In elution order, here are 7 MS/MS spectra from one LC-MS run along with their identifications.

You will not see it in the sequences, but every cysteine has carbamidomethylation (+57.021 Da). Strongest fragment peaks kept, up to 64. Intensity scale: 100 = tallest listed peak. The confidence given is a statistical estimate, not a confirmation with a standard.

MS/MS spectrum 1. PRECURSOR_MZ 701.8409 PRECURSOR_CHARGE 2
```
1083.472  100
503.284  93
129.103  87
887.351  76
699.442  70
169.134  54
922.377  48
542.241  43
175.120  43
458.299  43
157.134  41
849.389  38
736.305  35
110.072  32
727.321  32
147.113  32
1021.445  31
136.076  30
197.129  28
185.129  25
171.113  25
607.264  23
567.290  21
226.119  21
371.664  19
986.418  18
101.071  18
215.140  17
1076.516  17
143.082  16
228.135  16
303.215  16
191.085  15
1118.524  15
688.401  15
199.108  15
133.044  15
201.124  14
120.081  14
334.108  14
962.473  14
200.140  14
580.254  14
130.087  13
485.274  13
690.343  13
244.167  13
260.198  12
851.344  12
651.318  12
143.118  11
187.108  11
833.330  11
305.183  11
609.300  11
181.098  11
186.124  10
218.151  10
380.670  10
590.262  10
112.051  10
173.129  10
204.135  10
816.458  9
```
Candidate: TPQNLIEGCQSR (confidence 90%)
Cleavages seen: 8 of 11
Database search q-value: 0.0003
Annotated peaks: 101.071 [Imm-Q], 133.044 [Imm-C(cam)], 171.113 [a2], 175.120 [y1], 181.098 [b2-H2O], 199.108 [b2], 607.264 [y5], 651.318 [y11^2], 736.305 [y6], 849.389 [y7], 962.473 [y8], 1076.516 [y9]

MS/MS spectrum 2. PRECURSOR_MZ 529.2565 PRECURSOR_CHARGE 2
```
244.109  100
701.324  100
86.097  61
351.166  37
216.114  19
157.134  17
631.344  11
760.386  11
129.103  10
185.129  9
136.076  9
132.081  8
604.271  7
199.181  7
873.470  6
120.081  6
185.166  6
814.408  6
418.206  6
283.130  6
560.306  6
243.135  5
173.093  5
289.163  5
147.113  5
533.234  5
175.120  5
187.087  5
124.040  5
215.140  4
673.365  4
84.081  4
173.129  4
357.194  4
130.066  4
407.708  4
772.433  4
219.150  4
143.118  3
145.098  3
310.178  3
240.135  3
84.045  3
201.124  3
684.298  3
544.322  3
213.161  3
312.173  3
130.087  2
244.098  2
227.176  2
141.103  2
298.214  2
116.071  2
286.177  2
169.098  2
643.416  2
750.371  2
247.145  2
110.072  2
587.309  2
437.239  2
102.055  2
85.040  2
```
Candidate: GWIPADENR (confidence 99%)
Cleavages seen: 7 of 8
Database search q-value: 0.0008
Annotated peaks: 84.045 [Imm-E-H2O], 86.097 [Imm-L/I], 102.055 [Imm-E], 141.103 [internal PA-CO], 169.098 [internal PA], 175.120 [y1], 216.114 [a2], 244.109 [b2], 289.163 [y2], 351.166 [y6^2], 357.194 [b3], 407.708 [y7^2], 418.206 [y3], 533.234 [y4], 604.271 [y5], 684.298 [y6-NH3], 701.324 [y6], 814.408 [y7]
Looks chimeric with: ALIEAGADAVK, charge 2, m/z 529.30; its peaks: 147.113 [y1], 185.129 [b2], 298.214 [b3], 560.306 [y6], 631.344 [y7], 760.386 [y8], 873.470 [y9]

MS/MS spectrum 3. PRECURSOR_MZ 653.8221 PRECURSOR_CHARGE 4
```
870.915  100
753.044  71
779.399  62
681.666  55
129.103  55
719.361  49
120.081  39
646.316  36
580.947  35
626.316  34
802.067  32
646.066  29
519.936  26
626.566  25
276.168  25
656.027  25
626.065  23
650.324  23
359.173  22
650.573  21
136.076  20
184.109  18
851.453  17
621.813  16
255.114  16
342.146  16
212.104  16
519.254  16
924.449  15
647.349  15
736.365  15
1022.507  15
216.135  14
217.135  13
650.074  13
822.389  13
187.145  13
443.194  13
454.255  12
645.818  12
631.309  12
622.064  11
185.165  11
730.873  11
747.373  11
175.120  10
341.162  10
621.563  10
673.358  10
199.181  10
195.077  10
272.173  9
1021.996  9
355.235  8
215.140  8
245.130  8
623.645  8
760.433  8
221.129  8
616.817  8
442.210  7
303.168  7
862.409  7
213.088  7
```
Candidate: LLQYYQDMPDIDLNASDKGEKR (confidence 90%)
Cleavages seen: 7 of 21
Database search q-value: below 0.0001
Annotated peaks: 136.076 [Imm-Y], 175.120 [y1], 199.181 [a2], 355.235 [b3], 519.936 [y14^3], 616.817 [y11^2], 673.358 [y12^2], 730.873 [y13^2], 779.399 [y14^2], 924.449 [b7]

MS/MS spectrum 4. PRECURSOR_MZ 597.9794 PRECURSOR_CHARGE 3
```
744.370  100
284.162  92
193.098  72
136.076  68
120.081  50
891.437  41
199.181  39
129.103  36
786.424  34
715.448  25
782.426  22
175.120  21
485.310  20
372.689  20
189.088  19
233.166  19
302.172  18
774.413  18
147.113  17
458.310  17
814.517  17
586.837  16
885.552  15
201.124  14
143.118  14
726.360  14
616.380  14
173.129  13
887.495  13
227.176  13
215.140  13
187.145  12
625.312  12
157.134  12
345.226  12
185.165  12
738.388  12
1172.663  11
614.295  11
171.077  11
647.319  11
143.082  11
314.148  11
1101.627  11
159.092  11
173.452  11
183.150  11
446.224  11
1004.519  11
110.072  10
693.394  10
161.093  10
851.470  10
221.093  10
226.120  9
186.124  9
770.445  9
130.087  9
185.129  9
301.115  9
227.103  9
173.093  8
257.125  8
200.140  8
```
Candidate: GYGENVATLIDQEVKR (confidence 90%)
Cleavages seen: 7 of 15
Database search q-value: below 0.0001
Annotated peaks: 136.076 [Imm-Y], 175.120 [y1], 193.098 [a2], 221.093 [b2], 301.115 [internal GEN], 586.837 [y10^2], 693.394 [y12^2], 774.413 [y6], 786.424 [y14^2], 887.495 [y7], 1101.627 [y9], 1172.663 [y10]

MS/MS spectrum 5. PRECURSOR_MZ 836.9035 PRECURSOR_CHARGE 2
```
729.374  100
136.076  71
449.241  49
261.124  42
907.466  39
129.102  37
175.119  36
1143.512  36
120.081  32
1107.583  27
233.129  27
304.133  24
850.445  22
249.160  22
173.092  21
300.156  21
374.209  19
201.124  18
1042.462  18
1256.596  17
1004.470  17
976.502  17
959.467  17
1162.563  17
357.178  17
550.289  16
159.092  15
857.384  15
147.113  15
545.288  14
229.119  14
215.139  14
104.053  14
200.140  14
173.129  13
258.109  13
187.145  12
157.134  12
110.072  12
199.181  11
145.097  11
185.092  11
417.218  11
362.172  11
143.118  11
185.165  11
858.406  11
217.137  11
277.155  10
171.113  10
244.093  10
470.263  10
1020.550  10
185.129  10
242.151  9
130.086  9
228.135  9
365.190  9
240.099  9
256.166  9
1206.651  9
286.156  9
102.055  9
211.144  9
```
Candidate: TAMLLTNAYNFEER (confidence 99%)
Cleavages seen: 7 of 13
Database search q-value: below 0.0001
Annotated peaks: 102.055 [Imm-E], 104.053 [Imm-M], 120.081 [Imm-F], 136.076 [Imm-Y], 145.097 [a2], 173.092 [b2], 175.119 [y1], 304.133 [b3], 417.218 [b4], 857.384 [y6], 1042.462 [y8], 1143.512 [y9], 1256.596 [y10]

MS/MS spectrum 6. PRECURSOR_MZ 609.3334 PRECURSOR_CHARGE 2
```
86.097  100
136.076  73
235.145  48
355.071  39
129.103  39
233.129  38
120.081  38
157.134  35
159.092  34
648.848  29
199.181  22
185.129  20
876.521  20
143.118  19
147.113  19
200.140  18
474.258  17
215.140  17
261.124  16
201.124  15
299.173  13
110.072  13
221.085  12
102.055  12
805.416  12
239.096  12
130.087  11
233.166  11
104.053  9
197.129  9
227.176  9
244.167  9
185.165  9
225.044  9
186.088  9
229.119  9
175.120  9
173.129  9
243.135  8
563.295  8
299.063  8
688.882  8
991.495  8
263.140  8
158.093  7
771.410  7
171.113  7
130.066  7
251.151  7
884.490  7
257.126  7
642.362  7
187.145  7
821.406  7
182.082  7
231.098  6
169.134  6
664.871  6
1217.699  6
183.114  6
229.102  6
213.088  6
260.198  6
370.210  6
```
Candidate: LLWSMIPETK (confidence 90%)
Cleavages seen: 4 of 9
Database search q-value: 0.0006
Annotated peaks: 86.097 [Imm-L/I], 102.055 [Imm-E], 104.053 [Imm-M], 129.103 [y1-H2O], 130.087 [y1-NH3], 147.113 [y1], 159.092 [Imm-W], 199.181 [a2], 227.176 [b2], 474.258 [y4], 805.416 [y7], 991.495 [y8]

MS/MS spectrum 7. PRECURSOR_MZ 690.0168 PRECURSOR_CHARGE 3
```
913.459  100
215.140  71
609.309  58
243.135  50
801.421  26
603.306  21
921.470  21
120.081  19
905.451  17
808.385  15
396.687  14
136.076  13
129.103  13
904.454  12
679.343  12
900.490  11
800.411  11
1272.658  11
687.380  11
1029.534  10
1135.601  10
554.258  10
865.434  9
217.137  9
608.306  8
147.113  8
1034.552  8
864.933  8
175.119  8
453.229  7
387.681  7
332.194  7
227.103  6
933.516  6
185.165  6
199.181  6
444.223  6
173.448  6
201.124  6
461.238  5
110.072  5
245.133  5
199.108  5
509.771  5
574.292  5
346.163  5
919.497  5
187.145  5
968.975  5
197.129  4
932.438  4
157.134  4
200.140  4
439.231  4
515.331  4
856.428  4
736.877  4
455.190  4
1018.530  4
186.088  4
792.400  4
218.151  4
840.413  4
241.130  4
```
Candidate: IEPENNVHTILEAFENAK (confidence 99%)
Cleavages seen: 14 of 17
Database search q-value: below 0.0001
Annotated peaks: 110.072 [Imm-H], 120.081 [Imm-F], 129.103 [y1-H2O], 147.113 [y1], 186.088 [internal NA], 199.108 [internal EP-CO], 200.140 [y2-H2O], 201.124 [y2-NH3], 215.140 [a2], 218.151 [y2], 227.103 [internal EP], 243.135 [b2], 332.194 [y3], 455.190 [internal PENN], 461.238 [y4], 554.258 [internal PENNV], 574.292 [b10^2], 608.306 [y5], 609.309 [y16^3], 679.343 [y6], 800.411 [y14^2], 808.385 [y7], 856.428 [y15-NH3^2], 864.933 [y15^2], 865.434 [y15^2+i], 913.459 [y16^2], 921.470 [y8], 968.975 [y17-H2O^2], 1034.552 [y9], 1135.601 [y10], 1272.658 [y11]

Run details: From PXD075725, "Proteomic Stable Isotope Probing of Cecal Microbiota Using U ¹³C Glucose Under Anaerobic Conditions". Recorded for this sample: organism: mouse cecal microbiota; treatment: 100% U-13C glucose labelling; medium: deoxygenated M9 medium with 0.3 g/L sodium thioglycolate; setting: anaerobic incubation. Protein cleavage by trypsin. Measured on Orbitrap Fusion Lumos (HCD).